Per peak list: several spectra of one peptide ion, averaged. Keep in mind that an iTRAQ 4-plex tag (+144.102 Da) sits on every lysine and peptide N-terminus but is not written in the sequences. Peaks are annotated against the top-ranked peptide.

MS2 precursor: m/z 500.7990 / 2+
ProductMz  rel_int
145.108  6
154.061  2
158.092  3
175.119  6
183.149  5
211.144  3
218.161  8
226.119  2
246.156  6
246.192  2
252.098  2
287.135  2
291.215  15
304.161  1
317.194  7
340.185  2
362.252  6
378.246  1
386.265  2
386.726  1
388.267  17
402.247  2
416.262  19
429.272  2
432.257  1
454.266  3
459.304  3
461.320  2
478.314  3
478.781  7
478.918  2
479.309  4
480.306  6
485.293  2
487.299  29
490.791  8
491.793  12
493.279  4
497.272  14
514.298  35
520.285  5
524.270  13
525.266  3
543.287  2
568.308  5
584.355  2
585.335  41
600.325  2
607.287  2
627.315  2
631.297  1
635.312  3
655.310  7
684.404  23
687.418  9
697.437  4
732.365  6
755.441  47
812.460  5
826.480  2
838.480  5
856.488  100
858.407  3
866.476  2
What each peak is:
| m/z | ion |
|---|---|
| 175.119 | y1 +R |
| 304.161 | y2 +E |
| 514.298 | y4 +PI |
| 585.335 | y5 +A |
| 684.404 | y6 +V |
| 755.441 | y7 +A |
| 246.156 | b1 +T |
| 317.194 | b2 +A |
| 416.262 | b3 +V |
| 487.299 | b4 +A |
| 584.355 | b5 +P |
| 697.437 | b6 +I |
| 826.480 | b7 +E |
| 158.092 | y1-NH3 |
| 287.135 | y2-NH3 |
| 497.272 | y4-NH3 |
| 568.308 | y5-NH3 |
| 218.161 | a1 |
| 388.267 | a3 |
| 459.304 | a4 |
| 491.793 | p-H2O++ |
| 183.149 | int. PI-CO |
| 211.144 | int. PI |
| 340.185 | int. PIE |
| 145.108 | cleaved tag |
Candidate peptides: {"TAVAPIER": "99%"}
Modifications: only the fixed ones; Chemical formula: C41[13C]3H77N12[15N]O13; Share of listed intensity explained: 55%; Cleavages seen: 7 of 7; Stretches of unproven order: none

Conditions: Organism: Plasmodium falciparum. Ions fragmented via HCD.